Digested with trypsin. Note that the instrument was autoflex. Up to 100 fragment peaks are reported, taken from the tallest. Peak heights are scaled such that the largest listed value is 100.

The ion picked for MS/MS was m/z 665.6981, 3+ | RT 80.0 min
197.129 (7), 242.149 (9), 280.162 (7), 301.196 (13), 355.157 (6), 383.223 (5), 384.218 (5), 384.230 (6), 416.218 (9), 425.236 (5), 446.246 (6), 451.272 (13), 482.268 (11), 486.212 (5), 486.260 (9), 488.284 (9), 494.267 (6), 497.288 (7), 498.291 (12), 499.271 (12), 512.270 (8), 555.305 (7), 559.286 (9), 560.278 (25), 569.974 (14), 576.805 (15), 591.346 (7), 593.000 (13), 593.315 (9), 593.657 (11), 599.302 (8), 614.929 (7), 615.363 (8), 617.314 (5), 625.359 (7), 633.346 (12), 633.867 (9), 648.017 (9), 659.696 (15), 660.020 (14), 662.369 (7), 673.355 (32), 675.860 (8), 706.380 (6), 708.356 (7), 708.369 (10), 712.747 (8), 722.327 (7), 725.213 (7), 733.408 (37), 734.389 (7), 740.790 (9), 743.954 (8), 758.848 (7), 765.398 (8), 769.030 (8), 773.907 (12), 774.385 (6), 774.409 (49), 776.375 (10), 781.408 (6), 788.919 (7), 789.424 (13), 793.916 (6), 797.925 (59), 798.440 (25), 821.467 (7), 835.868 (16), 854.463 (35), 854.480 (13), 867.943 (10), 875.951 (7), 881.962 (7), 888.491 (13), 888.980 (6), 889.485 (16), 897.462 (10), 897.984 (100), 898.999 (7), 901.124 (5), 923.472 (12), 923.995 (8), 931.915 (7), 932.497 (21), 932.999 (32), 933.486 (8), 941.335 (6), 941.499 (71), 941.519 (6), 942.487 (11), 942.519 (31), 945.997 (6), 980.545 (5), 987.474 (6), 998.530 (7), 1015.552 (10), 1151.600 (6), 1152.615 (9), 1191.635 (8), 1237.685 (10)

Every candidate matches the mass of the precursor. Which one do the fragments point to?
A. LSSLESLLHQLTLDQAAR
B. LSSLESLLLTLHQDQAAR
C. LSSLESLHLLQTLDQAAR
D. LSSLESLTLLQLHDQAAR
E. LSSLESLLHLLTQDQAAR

A fits best. Count the b and y ions that match: 14 for A, 10 for B, 12 for C, 8 for D and 12 for E.

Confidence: 0.99
Ion assignments:
m/z 242.149: internal-QL
m/z 383.223: b4-H2O
m/z 499.271: y9-H2O++
m/z 512.270: b5-H2O
m/z 560.278: y5
m/z 576.805: y10++
m/z 599.302: b6-H2O
m/z 617.314: b6
m/z 633.346: y11++
m/z 659.696: prec-H2O+++
m/z 660.020: prec-NH3+++
m/z 673.355: y6
m/z 733.408: y13++
m/z 774.409: y7
m/z 788.919: y14-H2O++
m/z 789.424: y14-NH3++
m/z 797.925: y14++
m/z 854.480: y15++
m/z 888.980: y16-H2O++
m/z 889.485: y16-NH3++
m/z 897.984: y16++
m/z 932.497: y17-H2O++
m/z 932.999: y17-NH3++
m/z 941.499: y17++
m/z 980.545: b9
m/z 998.530: y9-NH3
m/z 1015.552: y9
m/z 1152.615: y10